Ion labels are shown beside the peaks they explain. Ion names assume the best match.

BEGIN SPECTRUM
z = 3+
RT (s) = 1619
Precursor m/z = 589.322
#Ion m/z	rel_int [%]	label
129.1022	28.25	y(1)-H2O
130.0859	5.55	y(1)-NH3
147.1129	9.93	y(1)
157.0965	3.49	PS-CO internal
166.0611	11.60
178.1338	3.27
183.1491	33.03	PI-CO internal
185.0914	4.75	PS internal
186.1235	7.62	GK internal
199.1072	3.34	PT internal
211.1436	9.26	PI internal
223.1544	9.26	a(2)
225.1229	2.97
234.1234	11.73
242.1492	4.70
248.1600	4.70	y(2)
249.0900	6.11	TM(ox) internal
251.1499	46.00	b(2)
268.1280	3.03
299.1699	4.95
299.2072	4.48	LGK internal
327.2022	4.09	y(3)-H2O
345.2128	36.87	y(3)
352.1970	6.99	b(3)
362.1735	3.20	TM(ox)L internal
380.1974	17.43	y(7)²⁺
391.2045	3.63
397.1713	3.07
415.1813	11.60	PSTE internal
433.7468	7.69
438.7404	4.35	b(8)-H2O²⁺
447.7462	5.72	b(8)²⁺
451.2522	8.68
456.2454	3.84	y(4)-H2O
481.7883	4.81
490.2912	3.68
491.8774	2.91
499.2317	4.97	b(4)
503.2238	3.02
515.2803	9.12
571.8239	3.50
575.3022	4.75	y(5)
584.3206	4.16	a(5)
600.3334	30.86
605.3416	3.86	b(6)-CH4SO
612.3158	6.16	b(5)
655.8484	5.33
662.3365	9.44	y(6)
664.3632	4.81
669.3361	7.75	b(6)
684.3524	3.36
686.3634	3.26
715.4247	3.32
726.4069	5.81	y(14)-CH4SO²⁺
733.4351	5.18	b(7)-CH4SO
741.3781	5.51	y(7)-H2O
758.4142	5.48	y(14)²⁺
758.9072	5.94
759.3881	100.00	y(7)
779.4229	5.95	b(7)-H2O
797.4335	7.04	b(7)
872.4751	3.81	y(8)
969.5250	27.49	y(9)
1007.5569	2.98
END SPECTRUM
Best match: LHTM(ox)LGKPIPSTEPTK [99%]
Mods: oxidation on M4
Chemical formula: C78H132N20O24S
Monoisotopic mass: 1764.9444 Da
Explained intensity: 76%
Bond coverage: 13 of 15
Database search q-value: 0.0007
Observed mass: 1764.944 Da
Order taken from the database: L1-H2, T12-E13

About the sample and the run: Proteins were proteolysed with trypsin. Note that the instrument was Orbitrap Fusion.